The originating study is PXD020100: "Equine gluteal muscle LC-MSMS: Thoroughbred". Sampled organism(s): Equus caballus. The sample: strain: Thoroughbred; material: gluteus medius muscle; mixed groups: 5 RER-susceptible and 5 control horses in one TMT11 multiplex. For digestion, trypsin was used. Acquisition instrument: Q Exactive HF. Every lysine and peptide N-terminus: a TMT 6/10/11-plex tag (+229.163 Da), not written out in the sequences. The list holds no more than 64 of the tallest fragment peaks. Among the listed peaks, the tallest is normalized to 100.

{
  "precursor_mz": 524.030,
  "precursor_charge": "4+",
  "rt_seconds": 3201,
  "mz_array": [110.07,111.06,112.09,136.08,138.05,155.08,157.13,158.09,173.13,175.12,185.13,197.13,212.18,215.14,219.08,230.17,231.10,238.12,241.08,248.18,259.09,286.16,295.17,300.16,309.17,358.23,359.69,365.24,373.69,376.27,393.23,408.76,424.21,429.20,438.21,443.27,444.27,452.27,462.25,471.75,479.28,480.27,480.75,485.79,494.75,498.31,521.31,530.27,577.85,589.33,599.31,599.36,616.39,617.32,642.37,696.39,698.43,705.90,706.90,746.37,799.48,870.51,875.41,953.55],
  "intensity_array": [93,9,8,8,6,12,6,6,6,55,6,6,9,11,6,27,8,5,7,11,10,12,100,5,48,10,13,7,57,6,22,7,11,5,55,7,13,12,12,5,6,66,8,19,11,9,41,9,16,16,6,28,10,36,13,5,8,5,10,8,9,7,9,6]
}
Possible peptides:
- YSHEEIAM(ox)ATVTALRR - 99%
Mods: oxidation on M8 | Chemical formula: C87[13C]4H150N25[15N]O28S | Theoretical neutral mass: 2092.0938 Da | Bonds covered: 12 of 15 | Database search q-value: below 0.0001 | From protein: Fructose-bisphosphate aldolase (ALDOA, A0A3Q2L254) | Species: Equus caballus
Peak identities:
mz,ion
175.12,y_1 +R
616.39,y_5
358.23,y_6++ +V
408.76,y_7++ +T
444.27,y_8++ +A
393.23,b_1 +Y
480.27,b_2 +S
617.32,b_3 +H
309.17,b_3++
746.37,b_4 +E
373.69,b_4++
875.41,b_5 +E
438.21,b_5++
494.75,b_6++ +I
530.27,b_7++ +A
158.09,y_1-NH3
498.31,y_4-NH3
599.36,y_5-NH3
698.43,y_6-NH3
799.48,y_7-NH3
870.51,y_8-NH3
462.25,b_2-H2O
599.31,b_3-H2O
300.16,b_3-H2O++
429.20,b_5-H2O++
365.24,a_1
452.27,a_2
589.33,a_3
157.13,int(IA-CO)
185.13,int(IA)
219.08,int(AM(ox))
231.10,int(EE-CO)
241.08,int(EE-H2O)
259.09,int(EE)
110.07,Imm-H
112.09,Imm-R-NH3
136.08,Imm-Y
230.17,intact tag